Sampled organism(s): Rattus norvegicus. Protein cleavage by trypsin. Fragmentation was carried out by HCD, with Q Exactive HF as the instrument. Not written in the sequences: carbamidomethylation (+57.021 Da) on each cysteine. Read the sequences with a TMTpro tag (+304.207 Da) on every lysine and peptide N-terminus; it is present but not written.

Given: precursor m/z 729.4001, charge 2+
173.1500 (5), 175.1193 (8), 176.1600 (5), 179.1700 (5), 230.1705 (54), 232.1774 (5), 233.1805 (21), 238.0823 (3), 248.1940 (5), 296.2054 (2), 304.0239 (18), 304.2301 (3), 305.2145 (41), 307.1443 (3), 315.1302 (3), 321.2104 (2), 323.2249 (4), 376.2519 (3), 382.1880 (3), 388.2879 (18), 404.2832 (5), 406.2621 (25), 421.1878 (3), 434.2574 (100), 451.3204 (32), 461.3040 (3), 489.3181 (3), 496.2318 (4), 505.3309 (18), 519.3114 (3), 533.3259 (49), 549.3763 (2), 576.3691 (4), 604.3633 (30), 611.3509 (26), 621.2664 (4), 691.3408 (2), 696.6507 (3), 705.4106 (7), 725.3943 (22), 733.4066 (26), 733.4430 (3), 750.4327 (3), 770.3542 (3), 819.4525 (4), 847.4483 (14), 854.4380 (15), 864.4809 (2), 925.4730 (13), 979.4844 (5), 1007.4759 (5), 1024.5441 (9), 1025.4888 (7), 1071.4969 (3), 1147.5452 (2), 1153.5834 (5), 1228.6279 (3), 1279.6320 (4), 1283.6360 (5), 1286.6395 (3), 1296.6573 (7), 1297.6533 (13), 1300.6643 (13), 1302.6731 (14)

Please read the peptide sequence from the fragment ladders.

The precursor ion (m/z 729.4001, charge 2+) has a neutral mass of 1456.786 Da.

Stepping through the y ions from the C-terminus, beginning from water plus a proton (19.018):
y1 451.3204: +432.3026 = K(+304.21)
y2 611.3509: +160.0305 = C(+57.02)
y3 725.3943: +114.0434 = N
y4 854.4380: +129.0437 = E
y5 925.4730: +71.0350 = A
y6 1024.5441: +99.0711 = V
Step from the last y ion to MH+: 433.25 = E with the terminal +304.21

b series, N-terminal end first, starting from the mass of a proton (1.007):
b1 434.2574: +433.2501 = E with the terminal +304.21
b2 533.3259: +99.0685 = V
b3 604.3633: +71.0374 = A
b4 733.4066: +129.0433 = E
b5 847.4483: +114.0417 = N
b6 1007.4759: +160.0276 = C(+57.02)
Interval from the last b ion to the full peptide (MH+ less H2O): 432.31 = K(+304.21)

Matched to EVAENCK, 1456.784 Da calc.

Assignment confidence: 99%
Fragment annotation: cleaved tag at 305.2145 | int(AEN) at 315.1302 | a1+ at 406.2621 | b1+ at 434.2574 | y1+ at 451.3204 | a2+ at 505.3309 | b2+ at 533.3259 | a3+ at 576.3691 | b3+ at 604.3633 | y2+ at 611.3509 | a4+ at 705.4106 | y3+ at 725.3943 | b4+ at 733.4066 | a5+ at 819.4525 | b5+ at 847.4483 | y4+ at 854.4380 | y5+ at 925.4730 | a6+ at 979.4844 | b6+ at 1007.4759 | y6+ at 1024.5441